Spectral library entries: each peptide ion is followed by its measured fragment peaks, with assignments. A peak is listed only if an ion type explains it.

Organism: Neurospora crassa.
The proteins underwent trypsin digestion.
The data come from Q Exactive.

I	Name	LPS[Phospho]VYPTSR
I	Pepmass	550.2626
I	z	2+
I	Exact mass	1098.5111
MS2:
[791.41, 34] (y7-H3PO4)
[722.38, 13] (y6)
[623.32, 32] (y5)
[460.25, 60] (y4)
[443.23, 7] (y4-NH3)
[280.17, 14] (b3-H3PO4)
[211.14, 7] (b2)
[183.15, 20] (a2)
[175.12, 100] (y1)
[158.09, 20] (y1-NH3)
[157.11, 7] (y1-H2O)
[136.08, 52] (Imm-Y)
[112.09, 29] (Imm-R-NH3)
ID confidence: firm

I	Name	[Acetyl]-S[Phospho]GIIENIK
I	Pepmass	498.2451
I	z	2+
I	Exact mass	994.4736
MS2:
[616.37, 36] (y5)
[503.28, 19] (y4)
[485.27, 8] (y4-H2O)
[374.24, 14] (y3)
[357.18, 29] (int(IEN))
[282.14, 20] (b3-H3PO4)
[260.20, 11] (y2)
[169.06, 100] (b2-H3PO4)
[147.11, 29] (y1)
[130.09, 24] (y1-NH3)
[129.10, 59] (y1-H2O)
[102.06, 9] (Imm-E)
ID confidence: firm